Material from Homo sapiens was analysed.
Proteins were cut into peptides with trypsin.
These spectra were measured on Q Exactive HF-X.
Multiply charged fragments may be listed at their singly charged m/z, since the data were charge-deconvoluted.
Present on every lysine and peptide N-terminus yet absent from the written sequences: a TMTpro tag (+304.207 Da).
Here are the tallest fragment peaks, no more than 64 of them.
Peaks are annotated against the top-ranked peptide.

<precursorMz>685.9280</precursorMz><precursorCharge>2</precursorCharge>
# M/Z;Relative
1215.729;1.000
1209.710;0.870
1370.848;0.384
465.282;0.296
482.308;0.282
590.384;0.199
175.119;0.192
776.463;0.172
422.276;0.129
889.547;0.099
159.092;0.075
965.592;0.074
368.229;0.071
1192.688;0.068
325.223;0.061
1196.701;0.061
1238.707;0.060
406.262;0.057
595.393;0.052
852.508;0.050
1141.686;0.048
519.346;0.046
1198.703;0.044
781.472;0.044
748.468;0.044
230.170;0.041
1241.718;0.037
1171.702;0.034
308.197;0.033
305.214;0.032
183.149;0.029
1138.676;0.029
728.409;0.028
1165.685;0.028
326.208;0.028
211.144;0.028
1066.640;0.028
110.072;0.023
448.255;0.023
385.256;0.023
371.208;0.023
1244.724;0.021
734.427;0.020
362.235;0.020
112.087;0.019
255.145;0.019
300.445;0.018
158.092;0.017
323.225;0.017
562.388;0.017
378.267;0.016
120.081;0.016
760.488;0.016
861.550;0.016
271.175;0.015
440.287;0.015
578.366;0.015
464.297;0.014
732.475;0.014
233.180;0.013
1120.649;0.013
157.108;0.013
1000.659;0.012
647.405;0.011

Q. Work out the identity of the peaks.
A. 175.119 = y1 +R, 385.256 = y3 +PL, 482.308 = y4 +P, 595.393 = y5 +L, 781.472 = y6 +W, 852.508 = y7 +A, 965.592 = y8 +L, 406.262 = b1 +T, 519.346 = b2 +L, 590.384 = b3 +A, 776.463 = b4 +W, 889.547 = b5 +L, 157.108 = y1-H2O, 158.092 = y1-NH3, 271.175 = y2-NH3, 368.229 = y3-NH3, 464.297 = y4-H2O, 465.282 = y4-NH3, 578.366 = y5-NH3, 378.267 = a1, 562.388 = a3, 748.468 = a4, 861.550 = a5, 1370.848 = parent, 308.197 = internal LPP, 371.208 = internal LAW, 112.087 = Imm-R-NH3, 159.092 = Imm-W, 305.214 = whole tag

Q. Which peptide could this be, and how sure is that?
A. TLAWLPPLR - 99%

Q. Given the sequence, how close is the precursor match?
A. We calculate m/z 685.9276, so the error is +0.6 ppm.

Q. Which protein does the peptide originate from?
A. Titin (TTN, Q8WZ42), residues 19743 to 19751.

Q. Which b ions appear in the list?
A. b1, b2, b3, b4 and b5.

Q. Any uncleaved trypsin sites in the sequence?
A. The peptide contains none.